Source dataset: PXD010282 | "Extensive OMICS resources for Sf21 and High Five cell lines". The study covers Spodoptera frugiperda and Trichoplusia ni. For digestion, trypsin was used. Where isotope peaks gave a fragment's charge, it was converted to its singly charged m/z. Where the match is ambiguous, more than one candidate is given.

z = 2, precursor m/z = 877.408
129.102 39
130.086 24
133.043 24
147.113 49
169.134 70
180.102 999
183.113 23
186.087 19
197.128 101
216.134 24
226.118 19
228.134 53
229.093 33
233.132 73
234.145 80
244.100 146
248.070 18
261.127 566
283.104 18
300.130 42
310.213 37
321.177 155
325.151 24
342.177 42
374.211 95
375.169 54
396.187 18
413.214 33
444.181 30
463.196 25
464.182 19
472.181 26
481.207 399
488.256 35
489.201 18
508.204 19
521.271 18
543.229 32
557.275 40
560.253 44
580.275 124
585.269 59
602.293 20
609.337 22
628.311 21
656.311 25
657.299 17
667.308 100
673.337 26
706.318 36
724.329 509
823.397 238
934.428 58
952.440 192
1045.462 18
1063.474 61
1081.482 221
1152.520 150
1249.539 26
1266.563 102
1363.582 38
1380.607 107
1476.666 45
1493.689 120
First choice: IM(ox)LNNAEEVGSVC(cam)SSK [99%]
Mods: oxidation on M2 and carbamidomethylation on C13; Formula: C70H120N20O28S2; Calculated mass: 1752.8022 Da; Explained intensity: 73%; Cleavages seen: 14 of 15; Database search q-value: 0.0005; Precursor neutral mass: 1752.801 Da
Marked peaks:
129.102 39 y(1)-H2O+
130.086 24 y(1)-NH3+
133.043 24 immonium C(cam)
147.113 49 y(1)+
169.134 70 unknown
180.102 999 unknown
183.113 23 unknown
186.087 19 NA internal
197.128 101 b(2)-CH4SO+
216.134 24 y(2)-H2O+
226.118 19 unknown
228.134 53 LN internal
229.093 33 NN internal
233.132 73 a(2)+
234.145 80 y(2)+
244.100 146 unknown
248.070 18 C(cam)S internal
261.127 566 b(2)+
283.104 18 unknown
300.130 42 NNA internal
310.213 37 b(3)-CH4SO+
321.177 155 y(3)+
325.151 24 unknown
342.177 42 LNN internal
374.211 95 b(3)+
375.169 54 M(ox)LN internal
396.187 18 unknown
413.214 33 LNNA internal
444.181 30 unknown
463.196 25 y(4)-H2O+
464.182 19 y(4)-NH3+
472.181 26 unknown
481.207 399 y(4)+
488.256 35 b(4)+
489.201 18 unknown
508.204 19 unknown
521.271 18 unknown
543.229 32 unknown
557.275 40 unknown
560.253 44 unknown
580.275 124 y(5)+
585.269 59 b(5)-NH3+
602.293 20 b(5)+
609.337 22 b(6)-CH4SO+
628.311 21 unknown
656.311 25 b(6)-NH3+
657.299 17 unknown
667.308 100 y(6)+
673.337 26 b(6)+
706.318 36 y(7)-H2O+
724.329 509 y(7)+
823.397 238 y(8)+
934.428 58 y(9)-H2O+
952.440 192 y(9)+
1045.462 18 unknown
1063.474 61 y(10)-H2O+
1081.482 221 y(10)+
1152.520 150 y(11)+
1249.539 26 y(12)-NH3+
1266.563 102 y(12)+
1363.582 38 y(13)-NH3+
1380.607 107 y(13)+
1476.666 45 y(14)-NH3+
1493.689 120 y(14)+